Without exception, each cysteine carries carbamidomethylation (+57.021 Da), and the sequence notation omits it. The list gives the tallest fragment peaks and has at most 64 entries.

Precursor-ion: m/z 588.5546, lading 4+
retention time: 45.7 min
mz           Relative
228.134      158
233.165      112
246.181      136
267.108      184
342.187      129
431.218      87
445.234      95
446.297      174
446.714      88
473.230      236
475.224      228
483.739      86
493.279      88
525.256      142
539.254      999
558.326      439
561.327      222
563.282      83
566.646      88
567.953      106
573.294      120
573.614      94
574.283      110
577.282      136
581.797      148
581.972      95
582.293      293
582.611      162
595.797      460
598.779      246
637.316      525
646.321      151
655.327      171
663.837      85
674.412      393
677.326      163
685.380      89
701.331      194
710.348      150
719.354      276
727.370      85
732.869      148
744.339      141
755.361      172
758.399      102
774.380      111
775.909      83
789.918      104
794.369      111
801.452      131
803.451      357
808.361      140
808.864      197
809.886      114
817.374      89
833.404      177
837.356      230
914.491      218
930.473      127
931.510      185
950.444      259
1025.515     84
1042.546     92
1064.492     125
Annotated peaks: 246.181 -> y2 +VK | 446.297 -> y4 +TV | 561.327 -> y5 +D | 674.412 -> y6 +L | 803.451 -> y7 +E | 931.510 -> y8 +Q | 342.187 -> b4 | 473.230 -> b5 +M | 755.361 -> b8 +PGQ | 446.714 -> b9++ +H | 475.224 -> b10++ +G | 539.254 -> b11++ +Q | 595.797 -> b12++ +I | 646.321 -> b13++ +T | 431.218 -> b13+++ | 710.348 -> b14++ +Q | 774.380 -> b15++ +Q | 914.491 -> y8-NH3 | 1042.546 -> y9-NH3 | 789.918 -> y14-NH3++ | 637.316 -> b13-H2O++ | 445.234 -> a5 | 727.370 -> a8
Leading candidate: RGAGMPGQHGQITQQELDTVVK picked at isotope +1
Est. probability: 90%
Explained intensity: 47%
Bond coverage: 14 of 21
Taxon: Homo sapiens
Order taken from the database: R1-G4, P6-Q8, T19-V20, V21-K22

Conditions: The sample comes from Homo sapiens. Recorded for this sample: strain: U2OS; treatment: untreated; time: 0 h; extract: His10-SUMO-2 conjugate purification (denaturing). Cleavage enzyme: trypsin. Fragment ions were generated by HCD.